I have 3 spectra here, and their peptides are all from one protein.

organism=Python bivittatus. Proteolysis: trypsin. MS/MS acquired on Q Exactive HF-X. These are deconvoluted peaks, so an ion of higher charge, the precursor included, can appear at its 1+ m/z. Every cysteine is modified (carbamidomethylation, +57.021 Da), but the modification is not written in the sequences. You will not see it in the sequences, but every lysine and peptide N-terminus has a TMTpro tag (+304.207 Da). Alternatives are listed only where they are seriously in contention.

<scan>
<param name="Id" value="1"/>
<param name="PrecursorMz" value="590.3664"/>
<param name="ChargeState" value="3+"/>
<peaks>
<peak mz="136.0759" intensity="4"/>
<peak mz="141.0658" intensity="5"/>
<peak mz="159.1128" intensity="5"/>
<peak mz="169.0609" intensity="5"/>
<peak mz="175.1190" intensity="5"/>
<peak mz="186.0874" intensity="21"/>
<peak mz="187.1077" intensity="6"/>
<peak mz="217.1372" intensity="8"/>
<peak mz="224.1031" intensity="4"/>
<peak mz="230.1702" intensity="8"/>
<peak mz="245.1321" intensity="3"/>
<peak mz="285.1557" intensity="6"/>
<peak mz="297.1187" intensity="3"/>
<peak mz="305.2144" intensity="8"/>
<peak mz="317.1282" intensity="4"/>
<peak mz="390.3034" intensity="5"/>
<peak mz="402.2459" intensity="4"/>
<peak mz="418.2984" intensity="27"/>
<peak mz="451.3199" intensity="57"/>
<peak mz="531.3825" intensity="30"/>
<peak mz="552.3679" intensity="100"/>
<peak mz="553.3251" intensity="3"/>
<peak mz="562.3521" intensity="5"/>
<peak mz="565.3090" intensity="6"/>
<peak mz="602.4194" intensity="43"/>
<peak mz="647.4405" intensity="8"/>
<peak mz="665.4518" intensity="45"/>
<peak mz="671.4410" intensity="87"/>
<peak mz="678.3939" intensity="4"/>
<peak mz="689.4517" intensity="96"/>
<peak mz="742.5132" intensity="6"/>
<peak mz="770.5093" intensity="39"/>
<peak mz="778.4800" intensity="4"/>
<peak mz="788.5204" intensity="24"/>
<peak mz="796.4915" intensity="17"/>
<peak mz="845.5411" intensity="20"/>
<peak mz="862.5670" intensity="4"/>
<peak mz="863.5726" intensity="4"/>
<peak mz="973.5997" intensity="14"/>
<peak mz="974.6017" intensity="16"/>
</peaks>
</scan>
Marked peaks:
451.3199 → y1 +K
552.3679 → y2 +T
665.4518 → y3 +L
796.4915 → y4 +M
418.2984 → b1 +L
531.3825 → b2 +L
602.4194 → b3 +A
689.4517 → b4 +S
788.5204 → b5 +V
845.5411 → b6 +G
973.5997 → b7 +Q
647.4405 → y3-18
778.4800 → y4-18
671.4410 → b4-18
770.5093 → b5-18
390.3034 → a1
159.1128 → internal SV-28
186.0874 → internal GQ
187.1077 → internal SV
217.1372 → internal ML-28
245.1321 → internal ML
285.1557 → internal VGQ
317.1282 → internal GQM
305.2144 → whole tag
974.6017 → b7 isotope
Interpretation: LLASVGQMLTK
How sure: 99%

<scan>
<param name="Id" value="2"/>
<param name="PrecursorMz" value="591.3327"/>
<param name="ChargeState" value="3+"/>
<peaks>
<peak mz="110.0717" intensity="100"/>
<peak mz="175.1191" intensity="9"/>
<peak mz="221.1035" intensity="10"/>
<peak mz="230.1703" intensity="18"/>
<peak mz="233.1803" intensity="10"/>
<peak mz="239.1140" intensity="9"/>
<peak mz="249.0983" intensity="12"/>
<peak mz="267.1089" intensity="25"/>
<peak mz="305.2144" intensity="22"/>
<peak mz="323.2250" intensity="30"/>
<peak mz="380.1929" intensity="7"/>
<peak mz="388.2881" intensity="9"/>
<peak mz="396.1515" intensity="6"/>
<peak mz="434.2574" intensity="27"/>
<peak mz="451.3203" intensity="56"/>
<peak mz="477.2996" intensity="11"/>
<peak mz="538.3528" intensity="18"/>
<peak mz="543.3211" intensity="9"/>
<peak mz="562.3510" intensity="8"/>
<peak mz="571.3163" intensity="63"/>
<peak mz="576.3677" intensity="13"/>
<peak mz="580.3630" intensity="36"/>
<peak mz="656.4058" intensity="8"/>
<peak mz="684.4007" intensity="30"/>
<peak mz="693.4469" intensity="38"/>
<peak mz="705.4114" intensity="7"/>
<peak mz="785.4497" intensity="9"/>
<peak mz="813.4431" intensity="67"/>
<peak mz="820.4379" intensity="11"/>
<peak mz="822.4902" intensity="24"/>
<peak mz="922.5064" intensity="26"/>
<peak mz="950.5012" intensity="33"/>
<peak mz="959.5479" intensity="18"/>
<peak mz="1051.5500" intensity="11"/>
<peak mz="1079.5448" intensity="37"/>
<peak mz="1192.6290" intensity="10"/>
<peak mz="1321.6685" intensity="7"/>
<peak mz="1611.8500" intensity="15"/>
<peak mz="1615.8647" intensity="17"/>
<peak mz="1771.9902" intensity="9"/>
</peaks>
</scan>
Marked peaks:
451.3203 → y1 +K
580.3630 → y2 +E
693.4469 → y3 +L
822.4902 → y4 +E
959.5479 → y5 +H
434.2574 → b1 +E
571.3163 → b2 +H
684.4007 → b3 +L
813.4431 → b4 +E
950.5012 → b5 +H
1079.5448 → b6 +E
1192.6290 → b7 +L
1321.6685 → b8 +E
562.3510 → y2-18
543.3211 → a2
656.4058 → a3
785.4497 → a4
922.5064 → a5
1051.5500 → a6
1771.9902 → prec
239.1140 → internal EH-28
249.0983 → internal EH-18
267.1089 → internal EH
380.1929 → internal HLE
396.1515 → internal EHE
110.0717 → immonium H
305.2144 → whole tag
Interpretation: EHLEHELEK
How sure: 99%

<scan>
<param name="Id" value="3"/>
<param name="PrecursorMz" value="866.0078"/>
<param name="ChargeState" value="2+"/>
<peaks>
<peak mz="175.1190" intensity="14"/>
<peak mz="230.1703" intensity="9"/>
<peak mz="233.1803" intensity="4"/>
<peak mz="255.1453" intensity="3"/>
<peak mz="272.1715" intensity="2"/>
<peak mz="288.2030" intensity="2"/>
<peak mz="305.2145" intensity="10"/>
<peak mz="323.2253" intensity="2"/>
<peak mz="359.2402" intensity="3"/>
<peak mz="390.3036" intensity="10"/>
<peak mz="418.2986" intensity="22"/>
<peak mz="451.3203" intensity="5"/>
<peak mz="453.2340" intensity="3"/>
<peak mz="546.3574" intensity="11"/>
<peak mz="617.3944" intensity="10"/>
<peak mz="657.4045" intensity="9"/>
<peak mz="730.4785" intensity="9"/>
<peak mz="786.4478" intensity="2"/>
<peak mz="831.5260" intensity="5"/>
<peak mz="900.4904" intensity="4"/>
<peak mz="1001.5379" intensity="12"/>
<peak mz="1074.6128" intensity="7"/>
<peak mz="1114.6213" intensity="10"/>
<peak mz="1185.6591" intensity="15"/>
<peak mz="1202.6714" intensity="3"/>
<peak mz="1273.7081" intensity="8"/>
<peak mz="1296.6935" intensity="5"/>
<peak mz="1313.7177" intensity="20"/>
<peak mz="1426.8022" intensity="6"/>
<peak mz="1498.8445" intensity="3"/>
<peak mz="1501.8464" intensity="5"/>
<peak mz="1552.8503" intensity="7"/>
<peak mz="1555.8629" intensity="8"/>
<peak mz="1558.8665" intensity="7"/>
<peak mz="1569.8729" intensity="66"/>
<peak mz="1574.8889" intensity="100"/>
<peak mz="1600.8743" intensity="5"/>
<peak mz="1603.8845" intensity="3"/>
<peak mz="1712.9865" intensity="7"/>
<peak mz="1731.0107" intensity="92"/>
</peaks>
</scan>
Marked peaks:
175.1190 → y1 +R
288.2030 → y2 +I
359.2402 → y3 +A
657.4045 → y6 +QAV
786.4478 → y7 +E
900.4904 → y8 +N
1001.5379 → y9 +T
1114.6213 → y10 +L
1185.6591 → y11 +A
1313.7177 → y12 +Q
418.2986 → b1 +L
546.3574 → b2 +Q
617.3944 → b3 +A
730.4785 → b4 +L
831.5260 → b5 +T
1074.6128 → b7 +NE
1202.6714 → b8 +Q
1273.7081 → b9 +A
1296.6935 → y12-17
390.3036 → a1
1731.0107 → prec
305.2145 → whole tag
Interpretation: LQALTNEQAVAIR
How sure: 99%

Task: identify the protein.
Kinectin isoform X1 (KTN1, A0A9F2NVD8).

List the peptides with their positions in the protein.
LQALTNEQAVAIR (654-666), EHLEHELEK (1163-1171), LLASVGQMLTK (1293-1303).

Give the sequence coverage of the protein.
Coverage = 33/1313 residues = 3%.